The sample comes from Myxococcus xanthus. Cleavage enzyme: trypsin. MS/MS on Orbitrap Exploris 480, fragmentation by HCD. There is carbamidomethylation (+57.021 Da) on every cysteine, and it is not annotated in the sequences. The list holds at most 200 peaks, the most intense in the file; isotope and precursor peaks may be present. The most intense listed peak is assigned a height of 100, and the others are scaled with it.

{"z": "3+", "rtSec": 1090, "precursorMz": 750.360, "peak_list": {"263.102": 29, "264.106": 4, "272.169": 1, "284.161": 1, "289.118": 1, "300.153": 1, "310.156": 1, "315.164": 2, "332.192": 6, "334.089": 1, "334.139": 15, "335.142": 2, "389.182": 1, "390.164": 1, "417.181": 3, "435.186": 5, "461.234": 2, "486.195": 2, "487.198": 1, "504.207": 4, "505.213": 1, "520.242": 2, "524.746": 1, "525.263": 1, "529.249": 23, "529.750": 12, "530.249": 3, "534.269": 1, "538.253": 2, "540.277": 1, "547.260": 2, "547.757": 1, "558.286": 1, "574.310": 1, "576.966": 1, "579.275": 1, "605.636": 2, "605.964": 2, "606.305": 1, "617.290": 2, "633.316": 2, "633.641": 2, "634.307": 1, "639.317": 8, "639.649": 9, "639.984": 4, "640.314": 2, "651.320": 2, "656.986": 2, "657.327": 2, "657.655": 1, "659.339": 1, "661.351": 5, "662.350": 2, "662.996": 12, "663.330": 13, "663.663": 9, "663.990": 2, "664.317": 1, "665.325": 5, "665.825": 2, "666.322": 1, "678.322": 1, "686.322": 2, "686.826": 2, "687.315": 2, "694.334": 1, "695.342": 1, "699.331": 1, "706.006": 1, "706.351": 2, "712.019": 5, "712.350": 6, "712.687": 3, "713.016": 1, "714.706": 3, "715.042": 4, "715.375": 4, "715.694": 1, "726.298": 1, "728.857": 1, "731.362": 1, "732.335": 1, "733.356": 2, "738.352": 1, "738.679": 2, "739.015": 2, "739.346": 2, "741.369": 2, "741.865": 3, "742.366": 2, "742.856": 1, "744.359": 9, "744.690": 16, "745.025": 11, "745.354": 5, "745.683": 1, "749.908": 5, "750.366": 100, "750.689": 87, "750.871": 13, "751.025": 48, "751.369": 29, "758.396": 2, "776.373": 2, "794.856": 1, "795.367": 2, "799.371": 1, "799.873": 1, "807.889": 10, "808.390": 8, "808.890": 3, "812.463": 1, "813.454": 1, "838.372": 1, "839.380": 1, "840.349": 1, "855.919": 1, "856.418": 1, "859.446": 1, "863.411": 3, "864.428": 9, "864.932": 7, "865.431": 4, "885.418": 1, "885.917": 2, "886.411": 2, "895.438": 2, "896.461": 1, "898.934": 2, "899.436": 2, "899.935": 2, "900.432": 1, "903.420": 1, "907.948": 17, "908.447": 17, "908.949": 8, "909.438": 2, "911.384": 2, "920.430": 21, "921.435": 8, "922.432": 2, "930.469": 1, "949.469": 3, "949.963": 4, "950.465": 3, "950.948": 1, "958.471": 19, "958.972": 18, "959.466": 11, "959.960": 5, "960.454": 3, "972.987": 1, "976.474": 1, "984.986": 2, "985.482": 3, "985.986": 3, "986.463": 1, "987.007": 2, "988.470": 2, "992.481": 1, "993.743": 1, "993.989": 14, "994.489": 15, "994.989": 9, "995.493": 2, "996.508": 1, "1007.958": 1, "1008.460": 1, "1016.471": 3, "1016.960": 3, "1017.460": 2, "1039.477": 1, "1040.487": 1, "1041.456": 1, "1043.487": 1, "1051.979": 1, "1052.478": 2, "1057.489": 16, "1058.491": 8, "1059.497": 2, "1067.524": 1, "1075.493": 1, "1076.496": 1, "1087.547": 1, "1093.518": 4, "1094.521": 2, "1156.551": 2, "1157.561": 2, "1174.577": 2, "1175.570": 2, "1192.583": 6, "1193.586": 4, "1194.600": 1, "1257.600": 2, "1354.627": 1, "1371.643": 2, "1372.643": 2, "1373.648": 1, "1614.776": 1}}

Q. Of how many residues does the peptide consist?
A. Residues: 21.

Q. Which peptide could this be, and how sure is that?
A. DFATSIDKNTVHGSDSLENAK
Posterior probability: 0.99

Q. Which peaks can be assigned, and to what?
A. 263.102 b2+, 529.249 y10++, 920.430 y9+, 958.471 y18++, 958.972 y18++ isotope, 907.948 y17++, 908.447 y17++ isotope, 1057.489 y10+, 744.690 prec-NH3+++, 994.489 y19++ isotope, 334.139 b3+, 993.989 y19++, 663.330 y19+++ isotope, 662.996 y19+++, 529.750 y10++ isotope, 959.466 y18++ 2nd isotope, 745.025 prec-NH3+++ isotope, 807.889 y15++, 864.428 y16++, 744.359 prec-H2O+++, 663.663 y19+++ 2nd isotope, 994.989 y19++ 2nd isotope, 639.649 y18+++ isotope, 1058.491 y10+ isotope, 921.435 y9+ isotope, 639.317 y18+++, 808.390 y15++ isotope, 908.949 y17++ 2nd isotope, 864.932 y16++ isotope, 712.350 y20+++ isotope, 332.192 y3+, 1192.583 b11+, 959.960 y18++ 3rd isotope, 661.351 y6+, 712.019 y20+++, 745.354 prec-NH3+++ 2nd isotope, 665.325 b12++, 435.186 b4+, 1093.518 b10+, 639.984 y18+++ 2nd isotope, 865.431 y16++ 2nd isotope, 264.106 b2+ isotope, 504.207 b5-H2O+, 1193.586 b11+ isotope, 949.963 y18-H2O++ isotope, 863.411 y8+, 808.890 y15++ 2nd isotope, 949.469 y18-H2O++, 985.986 y19-H2O++ 2nd isotope, 530.249 y10++ 2nd isotope, 712.687 y20+++ 2nd isotope, 985.482 y19-H2O++ isotope, 950.465 y18-H2O++ 2nd isotope, 1016.471 b19++, 741.865 y14-NH3++, 417.181 b4-H2O+, 899.935 y17-H2O++ 2nd isotope, 335.142 b3+ isotope, 776.373 y7+, 899.436 y17-H2O++ isotope, 686.322 y13++, 885.917 b17-H2O++, 1174.577 b11-H2O+, 898.934 y17-H2O++, 984.986 y19-H2O++, 1059.497 y10+ 2nd isotope, 886.411 b17-H2O++ isotope, 1157.561 y11+ isotope, 1094.521 b10+ isotope, 1156.551 y11+, 665.825 b12++ isotope, 1371.643 y13+, 617.290 b6-H2O+, 742.366 y14-NH3++ isotope, 995.493 y19++ 3rd isotope, 461.234 y4+, 315.164 y3-NH3+, 1052.478 b20++ isotope, 741.369 y14-H2O++, 922.432 y9+ 2nd isotope, 1257.600 y12+, 640.314 y18+++ 3rd isotope, 520.242 y10-H2O++, 547.260 b10++, 538.253 b10-H2O++, 686.826 y13++ isotope, 662.350 y6+ isotope, 1372.643 y13+ isotope, 1075.493 b10-H2O+, 666.322 b12++ 2nd isotope, 1051.979 b20++, 794.856 b15++, 992.481 b9+, 1354.627 y13-NH3+, 1067.524 y20++, 838.372 b16++, 855.919 y16-NH3++, 547.757 b10++ isotope, 1039.477 y10-H2O+, 1076.496 b10-H2O+ isotope, 1040.487 y10-H2O+ isotope, 505.213 b5-H2O+ isotope, 799.371 y15-NH3++, 900.432 y17-H2O++ 3rd isotope, 574.310 y5+, 799.873 y15-NH3++ isotope, 713.016 y20+++ 3rd isotope, 1008.460 b19-NH3++ isotope, 1614.776 y15+, 1007.958 b19-NH3++, 856.418 y16-NH3++ isotope, 745.683 prec-NH3+++ 3rd isotope, 1373.648 y13+ 2nd isotope